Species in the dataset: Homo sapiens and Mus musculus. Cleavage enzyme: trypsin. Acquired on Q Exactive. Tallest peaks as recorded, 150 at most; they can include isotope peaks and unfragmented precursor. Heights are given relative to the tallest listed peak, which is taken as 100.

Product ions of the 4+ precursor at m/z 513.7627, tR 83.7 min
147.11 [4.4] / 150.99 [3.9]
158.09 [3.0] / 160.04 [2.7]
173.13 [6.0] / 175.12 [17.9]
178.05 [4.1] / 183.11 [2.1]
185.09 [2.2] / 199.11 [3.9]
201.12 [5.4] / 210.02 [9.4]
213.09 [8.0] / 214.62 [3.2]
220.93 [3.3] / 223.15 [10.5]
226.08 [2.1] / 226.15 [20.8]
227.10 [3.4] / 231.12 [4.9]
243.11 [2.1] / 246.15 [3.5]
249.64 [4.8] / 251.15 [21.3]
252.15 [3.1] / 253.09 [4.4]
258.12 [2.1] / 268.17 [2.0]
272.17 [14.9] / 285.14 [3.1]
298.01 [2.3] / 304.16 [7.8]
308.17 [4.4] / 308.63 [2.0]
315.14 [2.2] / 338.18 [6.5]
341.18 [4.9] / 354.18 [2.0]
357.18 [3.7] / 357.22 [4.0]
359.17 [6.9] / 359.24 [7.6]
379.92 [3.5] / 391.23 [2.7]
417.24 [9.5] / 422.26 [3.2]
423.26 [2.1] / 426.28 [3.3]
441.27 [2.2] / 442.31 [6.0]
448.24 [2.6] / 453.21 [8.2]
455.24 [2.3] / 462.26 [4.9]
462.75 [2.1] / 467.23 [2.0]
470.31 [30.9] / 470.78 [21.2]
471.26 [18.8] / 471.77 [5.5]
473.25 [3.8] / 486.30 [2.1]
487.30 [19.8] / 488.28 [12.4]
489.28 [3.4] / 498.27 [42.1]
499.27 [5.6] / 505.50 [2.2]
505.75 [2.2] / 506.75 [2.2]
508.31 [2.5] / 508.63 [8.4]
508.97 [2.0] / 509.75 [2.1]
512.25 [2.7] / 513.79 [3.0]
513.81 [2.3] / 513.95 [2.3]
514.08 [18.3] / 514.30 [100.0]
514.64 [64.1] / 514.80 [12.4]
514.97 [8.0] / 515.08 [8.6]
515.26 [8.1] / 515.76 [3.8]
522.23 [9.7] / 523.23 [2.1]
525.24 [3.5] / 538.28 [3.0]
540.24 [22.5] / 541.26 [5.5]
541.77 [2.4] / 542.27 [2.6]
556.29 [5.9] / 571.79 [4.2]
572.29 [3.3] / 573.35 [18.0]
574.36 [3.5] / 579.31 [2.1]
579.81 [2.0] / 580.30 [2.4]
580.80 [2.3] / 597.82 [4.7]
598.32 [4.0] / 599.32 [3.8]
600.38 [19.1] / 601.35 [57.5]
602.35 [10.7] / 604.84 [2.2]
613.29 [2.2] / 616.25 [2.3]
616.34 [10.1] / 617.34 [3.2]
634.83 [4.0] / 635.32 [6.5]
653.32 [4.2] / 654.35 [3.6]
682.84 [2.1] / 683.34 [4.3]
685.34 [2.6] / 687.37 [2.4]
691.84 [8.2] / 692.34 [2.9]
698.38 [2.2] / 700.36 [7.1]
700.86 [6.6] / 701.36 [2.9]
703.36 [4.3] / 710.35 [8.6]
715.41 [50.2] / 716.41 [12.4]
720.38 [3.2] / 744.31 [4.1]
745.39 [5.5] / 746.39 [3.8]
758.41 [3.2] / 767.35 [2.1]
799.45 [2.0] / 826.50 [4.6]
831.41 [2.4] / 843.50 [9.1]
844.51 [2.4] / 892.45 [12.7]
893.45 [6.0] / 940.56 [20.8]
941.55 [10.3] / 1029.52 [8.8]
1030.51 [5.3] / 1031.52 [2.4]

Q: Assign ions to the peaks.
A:
mz,ion
175.12,y1
304.16,y2
417.24,y3
488.28,y4
616.34,y5
745.39,y6
892.45,y7
1029.52,y8
579.31,y9(2+)
700.36,y11(2+)
467.23,y11(3+)
251.15,b2
338.18,b3
453.21,b4
540.24,b5
653.32,b6
580.80,b10(2+)
158.09,y1-NH3
634.83,y10-NH3(2+)
691.84,y11-NH3(2+)
522.23,b5-H2O
635.32,b6-H2O
571.79,b10-H2O(2+)
223.15,a2
512.25,a5
542.27,KHFE internal
252.15,b2 M+1
489.28,y4 M+1
523.23,b5-H2O M+1
572.29,b10-H2O(2+) M+1
579.81,y9(2+) M+1
617.34,y5 M+1
692.34,y11-NH3(2+) M+1
700.86,y11(2+) M+1
701.36,y11(2+) M+2
746.39,y6 M+1
893.45,y7 M+1
1030.51,y8 M+1
1031.52,y8 M+2

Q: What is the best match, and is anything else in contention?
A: HLSDSINQKHFEQAIER
How sure: 0.99
Probable second peptide in the scan: RVTIMPKDIQLAR (3+), giving y2 246.15, b3 357.22, y3 359.24, b4 470.31, y4 487.30, y5 600.38, b5 601.35, y6 715.41, b7 826.50, y7 843.50, y8 940.56